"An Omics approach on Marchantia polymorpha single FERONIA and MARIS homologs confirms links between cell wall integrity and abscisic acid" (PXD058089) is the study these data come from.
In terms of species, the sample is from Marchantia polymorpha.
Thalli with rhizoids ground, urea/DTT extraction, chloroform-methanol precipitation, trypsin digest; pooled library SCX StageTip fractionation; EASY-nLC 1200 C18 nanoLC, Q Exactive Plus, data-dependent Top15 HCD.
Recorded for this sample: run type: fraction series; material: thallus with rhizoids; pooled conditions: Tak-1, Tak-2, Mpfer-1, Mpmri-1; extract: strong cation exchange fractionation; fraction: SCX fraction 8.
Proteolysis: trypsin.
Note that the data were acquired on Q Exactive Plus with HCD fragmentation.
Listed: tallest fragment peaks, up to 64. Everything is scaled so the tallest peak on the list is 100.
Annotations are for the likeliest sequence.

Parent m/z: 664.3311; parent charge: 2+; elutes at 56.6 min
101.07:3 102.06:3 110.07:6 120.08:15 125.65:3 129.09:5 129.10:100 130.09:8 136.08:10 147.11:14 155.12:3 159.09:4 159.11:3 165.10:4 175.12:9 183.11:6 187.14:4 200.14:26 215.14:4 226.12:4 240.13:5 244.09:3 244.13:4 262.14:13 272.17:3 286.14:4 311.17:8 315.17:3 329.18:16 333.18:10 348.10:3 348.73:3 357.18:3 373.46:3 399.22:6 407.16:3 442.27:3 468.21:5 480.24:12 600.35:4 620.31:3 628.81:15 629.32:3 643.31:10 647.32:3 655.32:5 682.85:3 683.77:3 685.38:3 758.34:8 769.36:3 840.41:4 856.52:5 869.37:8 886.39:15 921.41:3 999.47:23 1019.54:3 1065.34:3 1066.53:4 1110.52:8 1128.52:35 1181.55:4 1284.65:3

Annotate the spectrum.
147.11 -> y1, 262.14 -> y2, 333.18 -> y3, 480.24 -> y4, 643.31 -> y5, 758.34 -> y6, 886.39 -> y7, 999.47 -> y8, 1128.52 -> y9, 628.81 -> y10++, 200.14 -> b2, 329.18 -> b3, 442.27 -> b4, 1066.53 -> b9, 1181.55 -> b10, 129.10 -> y1-H2O, 130.09 -> y1-NH3, 244.13 -> y2-H2O, 315.17 -> y3-H2O, 869.37 -> y7-NH3, 1110.52 -> y9-H2O, 183.11 -> b2-NH3, 311.17 -> b3-H2O, 655.32 -> precursor-H2O++, 244.09 -> internal-QD, 357.18 -> internal-LQD, 407.16 -> internal-QDY, 101.07 -> immonium Q, 102.06 -> immonium E, 120.08 -> immonium F, 136.08 -> immonium Y

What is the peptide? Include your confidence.
AKELQDYFADK
Conf.: 99%